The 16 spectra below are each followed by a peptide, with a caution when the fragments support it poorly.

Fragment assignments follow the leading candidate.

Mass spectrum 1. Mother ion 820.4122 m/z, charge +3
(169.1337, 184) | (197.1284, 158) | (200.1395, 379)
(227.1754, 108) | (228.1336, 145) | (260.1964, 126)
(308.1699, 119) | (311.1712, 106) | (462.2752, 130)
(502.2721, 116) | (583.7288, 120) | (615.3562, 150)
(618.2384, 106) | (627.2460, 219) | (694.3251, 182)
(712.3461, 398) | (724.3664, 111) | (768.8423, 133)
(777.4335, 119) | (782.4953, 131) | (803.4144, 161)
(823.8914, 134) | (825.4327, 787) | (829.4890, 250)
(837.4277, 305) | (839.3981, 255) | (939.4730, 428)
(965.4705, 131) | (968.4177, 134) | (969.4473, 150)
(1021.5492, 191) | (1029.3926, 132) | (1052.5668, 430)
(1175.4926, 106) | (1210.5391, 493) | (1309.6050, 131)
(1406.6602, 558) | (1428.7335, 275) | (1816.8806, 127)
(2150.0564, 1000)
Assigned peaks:
m/z 260.1964: y2
m/z 462.2752: y4
m/z 724.3664: y6
m/z 839.3981: y7
m/z 1210.5391: y10
m/z 1309.6050: y11
m/z 1406.6602: y12
m/z 228.1336: b2
m/z 939.4730: b8
m/z 1052.5668: b9
m/z 200.1395: a2
m/z 311.1712: PVN internal
m/z 712.3461: PKEELD internal
Proposed peptides:
1) NLPKEELDLPVNQEDFDMALK at M+1, highly likely, 90%
PTMs: none
Theoretical neutral mass: 2457.2097 Da
Bond coverage: 9 of 20
Residues the ladder does not order: N1-L2, P3-D8, N12-E14, F16-D17, M18-A19, L20-K21

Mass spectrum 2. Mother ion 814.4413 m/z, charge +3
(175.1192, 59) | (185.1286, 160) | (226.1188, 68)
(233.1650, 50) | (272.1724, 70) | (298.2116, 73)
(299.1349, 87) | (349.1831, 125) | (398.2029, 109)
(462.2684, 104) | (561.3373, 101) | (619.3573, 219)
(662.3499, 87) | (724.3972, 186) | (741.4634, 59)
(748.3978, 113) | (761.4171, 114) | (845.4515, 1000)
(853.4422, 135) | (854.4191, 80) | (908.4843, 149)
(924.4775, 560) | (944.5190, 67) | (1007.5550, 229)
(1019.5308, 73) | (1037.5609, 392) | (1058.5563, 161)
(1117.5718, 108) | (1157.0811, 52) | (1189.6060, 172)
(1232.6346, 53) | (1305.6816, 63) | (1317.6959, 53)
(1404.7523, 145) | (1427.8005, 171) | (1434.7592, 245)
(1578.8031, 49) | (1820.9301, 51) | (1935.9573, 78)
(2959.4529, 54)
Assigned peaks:
m/z 175.1192: y1
m/z 349.1831: y3
m/z 462.2684: y4
m/z 561.3373: y5
m/z 724.3972: y6
m/z 853.4422: y7
m/z 924.4775: y8
m/z 1037.5609: y9
m/z 1434.7592: y13
m/z 662.3499: b6
m/z 761.4171: b7
m/z 908.4843: b8
m/z 1007.5550: b9
m/z 1305.6816: b12
m/z 1404.7523: b13
m/z 226.1188: b2-18
m/z 185.1286: AL internal
m/z 299.1349: PSN internal
m/z 398.2029: VPSN internal
Proposed peptides:
1) DKALAYVFVPSNVIAEYVLSSR, almost certain, 99%
PTMs: none
Theoretical neutral mass: 2440.3002 Da
Bond coverage: 13 of 21
Residues the ladder does not order: D1-Y6, P10-N12

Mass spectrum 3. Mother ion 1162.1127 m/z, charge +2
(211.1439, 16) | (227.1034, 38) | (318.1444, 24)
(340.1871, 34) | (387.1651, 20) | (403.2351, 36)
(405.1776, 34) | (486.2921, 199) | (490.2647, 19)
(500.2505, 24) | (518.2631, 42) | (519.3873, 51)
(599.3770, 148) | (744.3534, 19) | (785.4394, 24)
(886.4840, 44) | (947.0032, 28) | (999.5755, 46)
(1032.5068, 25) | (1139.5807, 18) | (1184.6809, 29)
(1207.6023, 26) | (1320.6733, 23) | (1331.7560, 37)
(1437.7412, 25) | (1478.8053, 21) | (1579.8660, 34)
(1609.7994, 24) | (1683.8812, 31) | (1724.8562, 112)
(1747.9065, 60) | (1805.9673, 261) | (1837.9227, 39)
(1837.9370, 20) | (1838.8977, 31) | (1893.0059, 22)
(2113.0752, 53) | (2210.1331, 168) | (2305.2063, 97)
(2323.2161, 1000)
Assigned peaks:
m/z 486.2921: y4
m/z 599.3770: y5
m/z 785.4394: y7
m/z 886.4840: y8
m/z 999.5755: y9
m/z 1184.6809: y10
m/z 1331.7560: y11
m/z 1478.8053: y12
m/z 1579.8660: y13
m/z 1805.9673: y15
m/z 1893.0059: y16
m/z 947.0032: y16^2
m/z 2113.0752: y18
m/z 2210.1331: y19
m/z 211.1439: b2
m/z 518.2631: b5
m/z 744.3534: b7
m/z 1437.7412: b12
m/z 1609.7994: b14
m/z 1724.8562: b15
m/z 1837.9370: b16
m/z 1032.5068: b18^2
m/z 500.2505: b5-18
m/z 490.2647: a5
m/z 2323.2161: p
m/z 227.1034: PE internal
m/z 318.1444: PGY internal
m/z 340.1871: LPE internal
m/z 405.1776: PGYS internal
Proposed peptides:
1) LPGYSPETFFK[Carbamidomethyl]LTADLPELK, highly likely, 90%
PTMs: carbamidomethylation on K11
Theoretical neutral mass: 2322.2148 Da
Bond coverage: 15 of 19
Residues the ladder does not order: G3-Y4, P6-E7, P17-E18, L19-K20

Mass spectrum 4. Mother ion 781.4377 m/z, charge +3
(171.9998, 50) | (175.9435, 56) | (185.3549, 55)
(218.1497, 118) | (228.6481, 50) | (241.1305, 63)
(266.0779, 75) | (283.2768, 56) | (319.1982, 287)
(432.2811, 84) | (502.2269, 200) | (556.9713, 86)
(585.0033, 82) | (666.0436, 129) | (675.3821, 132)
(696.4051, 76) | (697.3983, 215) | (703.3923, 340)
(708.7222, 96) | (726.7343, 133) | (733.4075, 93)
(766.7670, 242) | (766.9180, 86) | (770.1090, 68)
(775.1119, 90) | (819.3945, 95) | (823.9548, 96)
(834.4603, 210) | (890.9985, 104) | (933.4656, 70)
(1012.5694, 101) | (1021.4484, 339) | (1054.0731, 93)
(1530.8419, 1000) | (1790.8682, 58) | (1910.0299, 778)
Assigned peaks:
m/z 218.1497: y2
m/z 319.1982: y3
m/z 432.2811: y4
m/z 696.4051: b6
m/z 697.3983: b12^2
m/z 1530.8419: b13
m/z 834.4603: b14^2
m/z 890.9985: b15^2
m/z 1910.0299: b16
m/z 241.1305: b2-17
m/z 1054.0731: b18-17^2
m/z 775.1119: p-18^3
m/z 502.2269: DRET internal
Proposed peptides:
1) TRLPLDRETTPIHHLEITAK at M+1, highly likely, 90%
PTMs: none
Theoretical neutral mass: 2340.2914 Da
Bond coverage: 8 of 19
Residues the ladder does not order: T1-D6, R7-I12, A19-K20

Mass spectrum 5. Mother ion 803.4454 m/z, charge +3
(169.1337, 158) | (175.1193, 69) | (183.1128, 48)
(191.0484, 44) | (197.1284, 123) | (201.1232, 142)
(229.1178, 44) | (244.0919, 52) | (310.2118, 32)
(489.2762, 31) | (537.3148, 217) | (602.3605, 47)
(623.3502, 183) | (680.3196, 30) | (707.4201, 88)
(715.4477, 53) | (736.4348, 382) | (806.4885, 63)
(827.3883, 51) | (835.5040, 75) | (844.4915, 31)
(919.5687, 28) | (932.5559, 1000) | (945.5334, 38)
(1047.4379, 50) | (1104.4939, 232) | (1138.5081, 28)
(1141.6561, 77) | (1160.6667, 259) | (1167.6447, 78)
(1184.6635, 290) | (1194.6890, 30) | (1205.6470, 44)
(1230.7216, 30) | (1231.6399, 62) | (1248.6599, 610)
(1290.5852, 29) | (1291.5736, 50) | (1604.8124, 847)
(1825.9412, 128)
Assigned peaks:
m/z 175.1193: y1
m/z 537.3148: y5
m/z 707.4201: y7
m/z 806.4885: y8
m/z 919.5687: y9
m/z 1194.6890: y11
Proposed peptides:
1) EMAIDNKLLGQFQLVGIPPAPR at M+1, more likely than not, 80%

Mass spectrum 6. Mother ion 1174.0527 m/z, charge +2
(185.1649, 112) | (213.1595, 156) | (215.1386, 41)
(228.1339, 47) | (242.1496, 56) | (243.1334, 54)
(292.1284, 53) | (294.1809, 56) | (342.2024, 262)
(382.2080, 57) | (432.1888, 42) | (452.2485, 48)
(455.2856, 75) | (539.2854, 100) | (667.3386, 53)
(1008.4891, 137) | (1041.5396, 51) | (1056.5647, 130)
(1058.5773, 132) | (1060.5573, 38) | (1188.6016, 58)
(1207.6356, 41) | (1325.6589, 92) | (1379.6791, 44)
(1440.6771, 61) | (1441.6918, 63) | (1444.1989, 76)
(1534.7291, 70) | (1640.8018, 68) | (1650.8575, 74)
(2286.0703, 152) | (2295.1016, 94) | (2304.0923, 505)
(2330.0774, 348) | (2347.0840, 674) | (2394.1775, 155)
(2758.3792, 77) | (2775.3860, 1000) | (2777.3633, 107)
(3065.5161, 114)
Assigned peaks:
m/z 294.1809: y2
m/z 452.2485: y4
m/z 539.2854: y5
m/z 667.3386: y6
m/z 1041.5396: y9
m/z 1188.6016: y10
m/z 1325.6589: y11
m/z 1440.6771: y12
m/z 1640.8018: y14
m/z 432.1888: b4-18
m/z 2347.0840: p
m/z 1441.6918: y12 isotope
Proposed peptides:
1) [Carbamyl]-TGTFEQTVDHFNFIQSGTFK, less likely, 35%

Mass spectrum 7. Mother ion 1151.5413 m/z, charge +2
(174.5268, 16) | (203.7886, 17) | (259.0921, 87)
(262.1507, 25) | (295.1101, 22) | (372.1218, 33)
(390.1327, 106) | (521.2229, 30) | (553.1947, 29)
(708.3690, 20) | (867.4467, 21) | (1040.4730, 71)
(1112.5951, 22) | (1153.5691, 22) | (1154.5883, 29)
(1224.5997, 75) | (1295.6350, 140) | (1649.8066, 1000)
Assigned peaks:
m/z 262.1507: y2
m/z 708.3690: y6
m/z 1040.4730: y9
m/z 1153.5691: y10
m/z 1224.5997: y11
m/z 1295.6350: y12
m/z 1649.8066: y15
m/z 259.0921: b2
m/z 390.1327: b3
m/z 553.1947: b4
m/z 372.1218: b3-18
m/z 295.1101: MY internal
Proposed peptides:
1) EEMYVPWAAALSNMGFLESR at M+1, almost certain, 99%
PTMs: none
Theoretical neutral mass: 2300.0606 Da
Bond coverage: 10 of 19
Residues the ladder does not order: P6-A8, S12-M14, G15-E18, S19-R20

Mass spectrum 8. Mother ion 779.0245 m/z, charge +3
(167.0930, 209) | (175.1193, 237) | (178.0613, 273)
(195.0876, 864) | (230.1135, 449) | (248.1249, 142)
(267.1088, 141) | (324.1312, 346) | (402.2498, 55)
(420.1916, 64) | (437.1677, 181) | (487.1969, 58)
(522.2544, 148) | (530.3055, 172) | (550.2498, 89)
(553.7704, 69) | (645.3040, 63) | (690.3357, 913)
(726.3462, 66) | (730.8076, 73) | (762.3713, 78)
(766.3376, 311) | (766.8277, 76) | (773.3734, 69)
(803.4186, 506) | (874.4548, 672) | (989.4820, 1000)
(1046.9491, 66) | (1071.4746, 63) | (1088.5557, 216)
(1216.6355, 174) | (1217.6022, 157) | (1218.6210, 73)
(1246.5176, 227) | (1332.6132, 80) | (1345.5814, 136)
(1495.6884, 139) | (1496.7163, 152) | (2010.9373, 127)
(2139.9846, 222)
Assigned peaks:
m/z 175.1193: y1
m/z 402.2498: y3
m/z 530.3055: y4
m/z 690.3357: y5
m/z 803.4186: y6
m/z 874.4548: y7
m/z 989.4820: y8
m/z 1088.5557: y9
m/z 1217.6022: y10
m/z 1332.6132: y11
m/z 1495.6884: y12
m/z 2010.9373: y16
m/z 2139.9846: y17
m/z 195.0876: b2
m/z 324.1312: b3
m/z 487.1969: b4
m/z 420.1916: b7^2
m/z 1246.5176: b10
m/z 1345.5814: b11
m/z 730.8076: b12^2
m/z 766.3376: b13^2
m/z 1071.4746: b18-18^2
m/z 167.0930: a2
m/z 267.1088: HE internal
Proposed peptides:
1) GHEYSHKYDEVDAIC[Carbamidomethyl]QNIR at M+1, almost certain, 99%
PTMs: carbamidomethylation on C15
Theoretical neutral mass: 2333.0495 Da
Bond coverage: 14 of 18
Residues the ladder does not order: G1-H2, S5-K7, N17-I18

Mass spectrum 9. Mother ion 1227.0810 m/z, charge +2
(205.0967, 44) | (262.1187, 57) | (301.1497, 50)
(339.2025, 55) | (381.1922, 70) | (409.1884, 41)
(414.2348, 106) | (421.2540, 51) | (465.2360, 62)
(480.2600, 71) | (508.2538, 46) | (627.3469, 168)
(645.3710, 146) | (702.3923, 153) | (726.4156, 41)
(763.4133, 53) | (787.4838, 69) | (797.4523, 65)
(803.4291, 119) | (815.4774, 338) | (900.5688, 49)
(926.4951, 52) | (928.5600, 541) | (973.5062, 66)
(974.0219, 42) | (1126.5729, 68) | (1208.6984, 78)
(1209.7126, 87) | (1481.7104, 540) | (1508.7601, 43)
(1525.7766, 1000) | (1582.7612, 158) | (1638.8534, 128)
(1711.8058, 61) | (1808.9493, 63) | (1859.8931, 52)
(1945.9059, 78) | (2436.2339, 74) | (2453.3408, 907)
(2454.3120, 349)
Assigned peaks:
m/z 301.1497: y3
m/z 414.2348: y4
m/z 627.3469: y6
m/z 726.4156: y7
m/z 797.4523: y8
m/z 926.4951: y9
m/z 1126.5729: y11
m/z 1481.7104: y14
m/z 1582.7612: y15
m/z 1711.8058: y16
m/z 1945.9059: y18
m/z 205.0967: b2
m/z 262.1187: b3
m/z 409.1884: b4
m/z 508.2538: b5
m/z 381.1922: a4
m/z 480.2600: a5
Proposed peptides:
1) GFGFVSFETPEEAEEAVNVLN[Ammonia-loss]GK, more likely than not, 70%

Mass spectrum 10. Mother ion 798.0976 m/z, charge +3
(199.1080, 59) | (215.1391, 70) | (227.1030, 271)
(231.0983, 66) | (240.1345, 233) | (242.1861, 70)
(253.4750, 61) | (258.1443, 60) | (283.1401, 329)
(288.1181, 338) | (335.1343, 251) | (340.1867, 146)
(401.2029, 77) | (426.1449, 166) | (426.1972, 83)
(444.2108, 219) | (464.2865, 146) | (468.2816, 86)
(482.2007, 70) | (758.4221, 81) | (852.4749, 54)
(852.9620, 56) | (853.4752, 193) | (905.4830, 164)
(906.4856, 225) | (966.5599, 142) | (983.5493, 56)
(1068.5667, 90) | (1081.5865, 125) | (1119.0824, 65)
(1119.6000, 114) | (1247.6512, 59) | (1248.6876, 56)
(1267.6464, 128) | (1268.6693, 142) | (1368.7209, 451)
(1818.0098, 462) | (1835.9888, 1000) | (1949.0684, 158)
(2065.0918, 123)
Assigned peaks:
m/z 464.2865: y4
m/z 853.4752: y7
m/z 966.5599: y8
m/z 1081.5865: y9
m/z 1368.7209: y11
m/z 1835.9888: y15
m/z 1949.0684: y16
m/z 258.1443: b2
m/z 444.2108: b4
m/z 242.1861: y2-18
m/z 1818.0098: y15-18
m/z 240.1345: b2-18
m/z 426.1972: b4-18
m/z 199.1080: PE-28 internal
m/z 227.1030: PE internal
m/z 288.1181: TAD internal
m/z 340.1867: LPE internal
m/z 401.2029: TADL internal
m/z 468.2816: PELK internal
Proposed peptides:
1) [Carbamyl]-LTADLPELKTWDLEFLFGIK, less likely, 35%

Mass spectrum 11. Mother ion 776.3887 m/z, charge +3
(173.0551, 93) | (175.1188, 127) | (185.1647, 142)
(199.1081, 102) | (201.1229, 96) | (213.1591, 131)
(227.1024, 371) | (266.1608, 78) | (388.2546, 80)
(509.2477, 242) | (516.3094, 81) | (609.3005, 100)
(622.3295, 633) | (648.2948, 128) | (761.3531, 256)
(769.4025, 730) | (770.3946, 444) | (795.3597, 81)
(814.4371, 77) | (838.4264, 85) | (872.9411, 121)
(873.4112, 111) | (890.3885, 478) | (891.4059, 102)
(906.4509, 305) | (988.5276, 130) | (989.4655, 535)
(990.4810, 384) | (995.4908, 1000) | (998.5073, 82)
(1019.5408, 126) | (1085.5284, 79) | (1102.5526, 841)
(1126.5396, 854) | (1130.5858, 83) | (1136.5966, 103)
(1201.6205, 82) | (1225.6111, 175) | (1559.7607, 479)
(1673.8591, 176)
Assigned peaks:
m/z 761.3531: y6
m/z 890.3885: y7
m/z 989.4655: y8
m/z 1102.5526: y9
m/z 1201.6205: y10
m/z 509.2477: b4
m/z 622.3295: b5
m/z 769.4025: b6
m/z 995.4908: b8
m/z 1126.5396: b9
m/z 1225.6111: b10
m/z 1085.5284: y9-17
m/z 266.1608: a2
m/z 770.3946: p-18^3
m/z 185.1647: VL-28 internal
m/z 199.1081: PE-28 internal
m/z 213.1591: VL internal
m/z 227.1024: PE internal
Proposed peptides:
1) [Carbamyl]-LHSQLFPEMVLVEENFSHK, more likely than not, 80%

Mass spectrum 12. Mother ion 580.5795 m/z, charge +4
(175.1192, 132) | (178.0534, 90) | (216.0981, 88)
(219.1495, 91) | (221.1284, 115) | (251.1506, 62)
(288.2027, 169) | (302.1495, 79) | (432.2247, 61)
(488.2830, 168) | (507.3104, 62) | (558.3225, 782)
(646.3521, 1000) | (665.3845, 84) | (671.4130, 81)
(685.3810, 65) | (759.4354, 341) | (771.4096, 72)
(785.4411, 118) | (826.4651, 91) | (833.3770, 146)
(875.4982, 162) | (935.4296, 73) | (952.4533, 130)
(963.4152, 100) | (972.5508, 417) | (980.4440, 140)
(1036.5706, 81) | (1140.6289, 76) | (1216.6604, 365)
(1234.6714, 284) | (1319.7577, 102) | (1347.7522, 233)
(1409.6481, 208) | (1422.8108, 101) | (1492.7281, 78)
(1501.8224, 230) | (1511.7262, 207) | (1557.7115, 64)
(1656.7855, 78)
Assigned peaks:
m/z 558.3225: y5
m/z 671.4130: y6
m/z 875.4982: y8
m/z 972.5508: y9
m/z 785.4411: b6
m/z 1036.5706: b9
m/z 1234.6714: b11
m/z 1347.7522: b12
m/z 1501.8224: b14
m/z 1216.6604: b11-18
m/z 665.3845: b12-18^2
m/z 1319.7577: a12
m/z 251.1506: LH internal
m/z 302.1495: PGF internal
Proposed peptides:
1) VILHQH[Carbamidomethyl]PPGPTIPGFLPNSLK, less likely, 20%
2) VILH[Carbamidomethyl]QHPPGPTIPGFLPNSLK, less likely, 20%
The peaks do not settle the modification site.

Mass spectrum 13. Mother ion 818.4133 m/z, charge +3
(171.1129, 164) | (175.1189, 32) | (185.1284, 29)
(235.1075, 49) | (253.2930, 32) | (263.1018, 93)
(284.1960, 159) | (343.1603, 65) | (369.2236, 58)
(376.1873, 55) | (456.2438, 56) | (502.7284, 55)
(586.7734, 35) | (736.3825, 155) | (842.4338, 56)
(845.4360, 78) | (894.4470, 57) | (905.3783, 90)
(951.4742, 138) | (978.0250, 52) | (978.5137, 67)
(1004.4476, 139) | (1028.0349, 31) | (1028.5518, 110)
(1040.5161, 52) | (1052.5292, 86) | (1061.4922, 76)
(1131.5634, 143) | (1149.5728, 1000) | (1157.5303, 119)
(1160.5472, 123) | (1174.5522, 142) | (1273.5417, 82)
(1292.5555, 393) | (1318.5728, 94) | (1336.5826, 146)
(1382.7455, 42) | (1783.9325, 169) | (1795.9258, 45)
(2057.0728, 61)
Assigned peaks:
m/z 175.1189: y1
m/z 736.3825: y6
m/z 894.4470: y8
m/z 951.4742: y9
m/z 1052.5292: y10
m/z 905.3783: b8
m/z 1004.4476: b9
m/z 1174.5522: b11
m/z 1157.5303: b11-17
m/z 284.1960: LGL internal
Proposed peptides:
1) NPGPDNYFVLGLP[Oxidation]TGGTPLGMYR at M+1, about even, 45%
2) NP[Oxidation]GPDNYFVLGLPTGGTPLGMYR at M+1, less likely, 15%
The peaks do not settle the modification site.

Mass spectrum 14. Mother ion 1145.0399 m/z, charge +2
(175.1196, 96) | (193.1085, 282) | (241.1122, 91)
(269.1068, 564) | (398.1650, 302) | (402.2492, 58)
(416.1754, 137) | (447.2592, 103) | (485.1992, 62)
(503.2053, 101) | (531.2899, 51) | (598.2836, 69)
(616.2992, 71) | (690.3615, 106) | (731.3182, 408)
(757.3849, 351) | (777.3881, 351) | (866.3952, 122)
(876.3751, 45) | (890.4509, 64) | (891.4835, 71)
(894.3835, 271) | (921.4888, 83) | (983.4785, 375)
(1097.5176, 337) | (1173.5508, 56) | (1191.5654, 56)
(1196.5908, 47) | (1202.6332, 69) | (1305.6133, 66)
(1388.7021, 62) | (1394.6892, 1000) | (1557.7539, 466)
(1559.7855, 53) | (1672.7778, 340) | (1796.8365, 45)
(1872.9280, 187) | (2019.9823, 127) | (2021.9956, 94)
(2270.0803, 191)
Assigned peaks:
m/z 175.1196: y1
m/z 402.2492: y3
m/z 531.2899: y4
m/z 757.3849: y6
m/z 983.4785: y8
m/z 1097.5176: y9
m/z 1196.5908: y10
m/z 1394.6892: y12
m/z 1557.7539: y13
m/z 1672.7778: y14
m/z 1872.9280: y16
m/z 2019.9823: y17
m/z 269.1068: b2
m/z 416.1754: b3
m/z 503.2053: b4
m/z 616.2992: b5
m/z 731.3182: b6
m/z 894.3835: b7
m/z 1191.5654: b10
m/z 1305.6133: b11
m/z 398.1650: b3-18
m/z 485.1992: b4-18
m/z 598.2836: b5-18
m/z 876.3751: b7-18
m/z 1173.5508: b10-18
m/z 241.1122: a2
Proposed peptides:
1) HMFSIDYPTVNPEPEENLR at M+1, almost certain, 99%
PTMs: none
Theoretical neutral mass: 2287.0579 Da
Bond coverage: 13 of 18
Residues the ladder does not order: H1-M2, P8-T9, P12-E13, P14-E15, N17-L18

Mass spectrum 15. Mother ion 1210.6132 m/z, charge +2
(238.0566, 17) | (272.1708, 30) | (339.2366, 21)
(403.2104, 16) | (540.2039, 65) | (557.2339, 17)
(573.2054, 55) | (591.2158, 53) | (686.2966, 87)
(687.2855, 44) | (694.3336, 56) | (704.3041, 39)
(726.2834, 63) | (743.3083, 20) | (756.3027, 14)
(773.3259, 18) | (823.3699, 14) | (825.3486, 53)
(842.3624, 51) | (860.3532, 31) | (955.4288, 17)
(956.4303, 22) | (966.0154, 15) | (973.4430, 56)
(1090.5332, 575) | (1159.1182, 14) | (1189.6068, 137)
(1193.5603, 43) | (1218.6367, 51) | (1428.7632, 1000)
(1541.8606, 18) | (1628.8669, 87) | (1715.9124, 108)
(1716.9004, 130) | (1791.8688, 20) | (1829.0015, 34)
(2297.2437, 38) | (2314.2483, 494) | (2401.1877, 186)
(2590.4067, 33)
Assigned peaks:
m/z 272.1708: y2
m/z 403.2104: y3
m/z 694.3336: y6
m/z 823.3699: y7
m/z 1090.5332: y10
m/z 1218.6367: y11
m/z 1428.7632: y13
m/z 1541.8606: y14
m/z 1628.8669: y15
m/z 1715.9124: y16
m/z 1829.0015: y17
m/z 591.2158: b5
m/z 704.3041: b6
m/z 573.2054: b5-18
m/z 686.2966: b6-18
m/z 687.2855: b6-17
m/z 773.3259: b7-18
m/z 860.3532: b8-18
m/z 973.4430: b9-18
m/z 339.2366: PLK internal
Proposed peptides:
1) SC[Carbamidomethyl]QNTISSIPLKPGLEGYAMPR at M+1, almost certain, 99%
PTMs: carbamidomethylation on C2
Theoretical neutral mass: 2418.2036 Da
Bond coverage: 11 of 21
Residues the ladder does not order: S1-T5, P10-L11, P13-L15, G17-A19, P21-R22

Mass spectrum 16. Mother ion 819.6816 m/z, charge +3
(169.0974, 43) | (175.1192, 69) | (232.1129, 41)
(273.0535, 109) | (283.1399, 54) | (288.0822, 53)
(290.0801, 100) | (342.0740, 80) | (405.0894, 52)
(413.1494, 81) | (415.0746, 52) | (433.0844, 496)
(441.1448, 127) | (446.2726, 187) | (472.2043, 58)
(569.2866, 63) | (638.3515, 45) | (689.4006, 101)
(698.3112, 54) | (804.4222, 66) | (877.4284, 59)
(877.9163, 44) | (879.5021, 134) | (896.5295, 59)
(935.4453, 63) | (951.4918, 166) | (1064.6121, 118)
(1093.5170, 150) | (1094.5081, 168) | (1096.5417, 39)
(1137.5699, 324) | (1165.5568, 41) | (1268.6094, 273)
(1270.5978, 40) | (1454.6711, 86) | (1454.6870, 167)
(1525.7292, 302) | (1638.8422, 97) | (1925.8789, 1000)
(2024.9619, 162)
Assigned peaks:
m/z 175.1192: y1
m/z 446.2726: y4
m/z 689.4006: y6
m/z 804.4222: y7
m/z 951.4918: y8
m/z 1137.5699: y9
m/z 569.2866: y9^2
m/z 1268.6094: y10
m/z 1454.6870: y11
m/z 1525.7292: y12
m/z 877.4284: y14^2
m/z 1925.8789: y16
m/z 2024.9619: y17
m/z 273.0535: b2
m/z 433.0844: b3
m/z 415.0746: b3-18
m/z 405.0894: a3
m/z 288.0822: GDD internal
m/z 290.0801: EC[Carbamidomethyl] internal
Proposed peptides:
1) C[Pyro-carbamidomethyl]EC[Carbamidomethyl]VGDDIAWMWFDKDGTLR, more likely than not, 75%

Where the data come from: Origin (species): Nematostella vectensis. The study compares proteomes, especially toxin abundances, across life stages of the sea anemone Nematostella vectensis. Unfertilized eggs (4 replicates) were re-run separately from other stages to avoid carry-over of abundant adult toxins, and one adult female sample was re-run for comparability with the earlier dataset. The protein sample was treated with trypsin for digestion. The data come from Q Exactive. The peak lists were processed by MaxQuant, which moves fragments of known charge to their 1+ m/z.